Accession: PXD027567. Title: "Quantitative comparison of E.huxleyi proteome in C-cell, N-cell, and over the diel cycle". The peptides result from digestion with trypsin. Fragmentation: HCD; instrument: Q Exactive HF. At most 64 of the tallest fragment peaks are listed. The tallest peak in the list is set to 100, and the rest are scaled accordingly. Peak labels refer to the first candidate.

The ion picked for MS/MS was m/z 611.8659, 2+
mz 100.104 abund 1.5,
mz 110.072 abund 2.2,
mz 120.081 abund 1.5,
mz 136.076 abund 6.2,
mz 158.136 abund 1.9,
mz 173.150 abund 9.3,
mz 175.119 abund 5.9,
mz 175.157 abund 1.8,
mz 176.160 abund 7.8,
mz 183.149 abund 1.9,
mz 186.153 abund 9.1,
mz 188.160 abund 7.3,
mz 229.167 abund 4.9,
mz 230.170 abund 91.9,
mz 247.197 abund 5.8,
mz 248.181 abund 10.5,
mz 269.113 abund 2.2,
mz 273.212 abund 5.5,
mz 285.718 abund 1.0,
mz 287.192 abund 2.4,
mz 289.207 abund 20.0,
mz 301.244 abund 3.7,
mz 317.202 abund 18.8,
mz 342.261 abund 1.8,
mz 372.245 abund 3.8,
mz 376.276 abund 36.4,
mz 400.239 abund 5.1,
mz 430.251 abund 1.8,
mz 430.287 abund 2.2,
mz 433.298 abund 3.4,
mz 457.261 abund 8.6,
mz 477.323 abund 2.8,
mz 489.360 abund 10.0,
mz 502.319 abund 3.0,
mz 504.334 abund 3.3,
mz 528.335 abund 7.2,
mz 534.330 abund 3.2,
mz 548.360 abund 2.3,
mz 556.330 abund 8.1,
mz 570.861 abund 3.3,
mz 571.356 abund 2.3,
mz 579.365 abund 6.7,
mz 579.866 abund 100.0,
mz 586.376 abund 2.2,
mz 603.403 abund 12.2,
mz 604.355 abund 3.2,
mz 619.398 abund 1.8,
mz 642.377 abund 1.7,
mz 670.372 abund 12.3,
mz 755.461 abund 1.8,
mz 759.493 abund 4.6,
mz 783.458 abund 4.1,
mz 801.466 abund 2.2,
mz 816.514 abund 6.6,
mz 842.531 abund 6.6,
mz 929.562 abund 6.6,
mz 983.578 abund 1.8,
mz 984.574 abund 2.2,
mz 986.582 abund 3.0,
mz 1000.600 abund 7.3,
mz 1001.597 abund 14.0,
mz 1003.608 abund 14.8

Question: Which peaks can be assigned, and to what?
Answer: 376.276 y1, 489.360 y2, 603.403 y3, 759.493 y5, 317.202 b1, 586.376 y3-NH3, 842.531 y6-CH4SO, 400.239 b2-CH4SO, 457.261 b3-CH4SO, 556.330 b4-CH4SO, 670.372 b5-CH4SO, 783.458 b6-CH4SO, 289.207 a1, 579.866 prec-CH4SO++, 230.170 tag ion

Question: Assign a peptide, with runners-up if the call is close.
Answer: (tmt)-SM(ox)GVNLK(tmt) (0.99)